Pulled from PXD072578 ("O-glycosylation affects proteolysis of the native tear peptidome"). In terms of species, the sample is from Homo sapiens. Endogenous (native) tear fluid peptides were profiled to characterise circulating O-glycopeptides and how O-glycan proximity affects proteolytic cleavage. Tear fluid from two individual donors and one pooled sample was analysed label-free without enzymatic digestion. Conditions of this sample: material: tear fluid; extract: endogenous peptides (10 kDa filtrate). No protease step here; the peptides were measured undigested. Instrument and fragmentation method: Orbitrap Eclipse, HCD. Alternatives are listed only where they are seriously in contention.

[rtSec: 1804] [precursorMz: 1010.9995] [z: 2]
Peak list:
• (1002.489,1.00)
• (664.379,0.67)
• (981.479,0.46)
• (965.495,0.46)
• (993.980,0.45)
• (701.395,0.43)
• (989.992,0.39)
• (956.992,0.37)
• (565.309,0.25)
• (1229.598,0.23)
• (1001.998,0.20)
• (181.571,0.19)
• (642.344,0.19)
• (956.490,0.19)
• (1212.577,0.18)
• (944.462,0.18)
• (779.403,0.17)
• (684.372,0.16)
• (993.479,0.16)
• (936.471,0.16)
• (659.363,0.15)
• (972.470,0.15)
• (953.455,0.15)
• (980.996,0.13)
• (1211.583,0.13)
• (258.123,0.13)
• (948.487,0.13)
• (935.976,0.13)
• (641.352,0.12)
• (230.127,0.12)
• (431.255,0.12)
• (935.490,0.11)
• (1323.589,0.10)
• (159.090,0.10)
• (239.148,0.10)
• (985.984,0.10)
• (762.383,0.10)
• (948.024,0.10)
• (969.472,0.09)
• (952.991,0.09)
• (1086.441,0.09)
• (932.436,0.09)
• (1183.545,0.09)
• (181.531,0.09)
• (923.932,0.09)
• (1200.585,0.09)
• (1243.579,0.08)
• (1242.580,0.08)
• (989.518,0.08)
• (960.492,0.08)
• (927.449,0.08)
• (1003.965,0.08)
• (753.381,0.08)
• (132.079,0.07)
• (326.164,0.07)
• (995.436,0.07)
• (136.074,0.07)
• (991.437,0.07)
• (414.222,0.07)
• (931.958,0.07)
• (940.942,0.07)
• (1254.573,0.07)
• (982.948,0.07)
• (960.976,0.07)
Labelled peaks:
mz,ion
565.309,y4
664.379,y5 +V
779.403,y6 +D
935.490,y7 +R
258.123,b2 +AW
414.222,b3 +R
684.372,b5 +NR
972.470,b7 +C[Carbamidomethyl]Q
1242.580,b9 +NR
762.383,y6-NH3
230.127,a2
944.462,a7
1001.998,precursor-H2O++
1002.489,precursor-NH3++
136.074,Y immonium
159.090,W immonium
1243.579,b9 M+1
Call: AWRNRC[Carbamidomethyl]QNRDVRQYV
Estimated confidence: 0.99
Mods: carbamidomethylation on C6
Elemental formula: C84H133N33O24S
Monoisotopic mass: 2019.9922 Da
Matched intensity: 34%
Cleavages seen: 8 of 14
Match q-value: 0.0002
Source protein: Lysozyme C (LYZ, P61626)
Residues: 129-143
Organism: Homo sapiens
Neutral mass: 2019.984 Da
Order taken from the database: A1-W2, N4-R5, C6-Q7, R12-V15